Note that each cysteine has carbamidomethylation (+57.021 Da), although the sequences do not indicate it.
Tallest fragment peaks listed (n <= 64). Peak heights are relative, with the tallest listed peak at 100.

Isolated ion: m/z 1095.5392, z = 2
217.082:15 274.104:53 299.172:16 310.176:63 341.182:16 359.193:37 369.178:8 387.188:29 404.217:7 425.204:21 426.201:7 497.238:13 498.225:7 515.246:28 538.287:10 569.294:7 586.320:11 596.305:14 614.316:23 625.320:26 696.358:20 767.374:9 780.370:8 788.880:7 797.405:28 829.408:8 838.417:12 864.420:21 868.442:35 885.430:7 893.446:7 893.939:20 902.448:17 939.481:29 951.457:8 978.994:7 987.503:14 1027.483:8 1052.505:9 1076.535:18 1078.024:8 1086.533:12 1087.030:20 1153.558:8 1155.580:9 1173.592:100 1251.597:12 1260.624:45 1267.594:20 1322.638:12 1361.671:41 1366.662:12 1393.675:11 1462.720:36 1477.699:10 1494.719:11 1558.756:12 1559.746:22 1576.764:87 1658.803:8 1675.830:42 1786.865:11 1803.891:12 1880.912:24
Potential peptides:
* TDGIQVNTTSPHAATASLDYK: 99%
Modifications: none
Theoretical neutral mass: 2189.0600 Da
Matched intensity: 88%
Protein's organism: Segatella baroniae
Neutral mass: 2189.064 Da
Order taken from the database: T1-D2, Y20-K21
Fragment ions: 310.176 y2, 425.204 y3, 538.287 y4, 625.320 y5, 696.358 y6, 797.405 y7, 868.442 y8, 939.481 y9, 1076.535 y10, 1173.592 y11, 1260.624 y12, 1361.671 y13, 1462.720 y14, 1576.764 y15, 788.880 y15^2+, 1675.830 y16, 838.417 y16^2+, 1803.891 y17, 902.448 y17^2+, 987.503 y19^2+, 217.082 b2, 274.104 b3, 387.188 b4, 515.246 b5, 614.316 b6, 829.408 b8, 1251.597 b12, 1322.638 b13, 1393.675 b14, 1494.719 b15, 1880.912 b19, 1155.580 y11-18, 1558.756 y15-18, 1559.746 y15-17, 1658.803 y16-17, 1786.865 y17-17, 893.446 y17-18^2+, 893.939 y17-17^2+, 978.994 y19-17^2+, 369.178 b4-18, 497.238 b5-18, 498.225 b5-17, 596.305 b6-18, 1477.699 b15-17, 359.193 a4, 586.320 a6, 1086.533 prec-18^2+, 1087.030 prec-17^2+, 299.172 GIQ internal

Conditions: Source species: Segatella baroniae B14. Conditions of this sample: strain: B14; material: cells; medium: M2-B. Digestion of the proteins employed trypsin. Acquisition: HCD on Q Exactive HF.